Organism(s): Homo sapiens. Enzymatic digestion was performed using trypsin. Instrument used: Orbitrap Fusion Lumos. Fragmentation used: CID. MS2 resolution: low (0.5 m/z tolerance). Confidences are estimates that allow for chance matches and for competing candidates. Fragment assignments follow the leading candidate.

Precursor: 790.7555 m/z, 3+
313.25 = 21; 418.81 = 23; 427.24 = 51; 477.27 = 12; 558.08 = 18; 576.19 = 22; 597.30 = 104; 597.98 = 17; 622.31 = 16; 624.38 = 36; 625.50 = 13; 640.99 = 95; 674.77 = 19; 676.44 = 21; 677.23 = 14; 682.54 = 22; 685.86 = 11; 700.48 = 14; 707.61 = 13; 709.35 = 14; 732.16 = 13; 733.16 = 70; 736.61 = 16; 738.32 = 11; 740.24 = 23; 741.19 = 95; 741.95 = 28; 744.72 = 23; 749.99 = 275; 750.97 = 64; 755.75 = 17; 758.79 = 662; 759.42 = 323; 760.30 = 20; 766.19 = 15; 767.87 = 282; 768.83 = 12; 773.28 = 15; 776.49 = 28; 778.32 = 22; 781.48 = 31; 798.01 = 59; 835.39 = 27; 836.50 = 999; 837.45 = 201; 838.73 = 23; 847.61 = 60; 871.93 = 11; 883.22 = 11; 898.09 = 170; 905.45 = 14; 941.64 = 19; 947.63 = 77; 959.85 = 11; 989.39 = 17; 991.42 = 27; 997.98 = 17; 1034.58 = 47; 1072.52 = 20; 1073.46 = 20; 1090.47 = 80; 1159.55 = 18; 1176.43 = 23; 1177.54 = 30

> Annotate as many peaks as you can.
624.38: y3, 836.50: y5, 418.81: y5++, 597.30: y6++, 640.99: y7++, 676.44: y8++, 798.01: y10++, 847.61: y11++, 898.09: y12++, 1034.58: y15++, 576.19: b6, 776.49: b8, 905.45: b9, 1090.47: b11, 1177.54: b12, 767.87: b13++, 1073.46: b11-NH3, 758.79: b13-H2O++, 625.50: y3 M+1, 837.45: y5 M+1

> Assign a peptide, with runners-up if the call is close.
  SSQSSVTVENASK[+229.1629]PDFTK[+229.1629], probability 0.99

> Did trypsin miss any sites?
None present.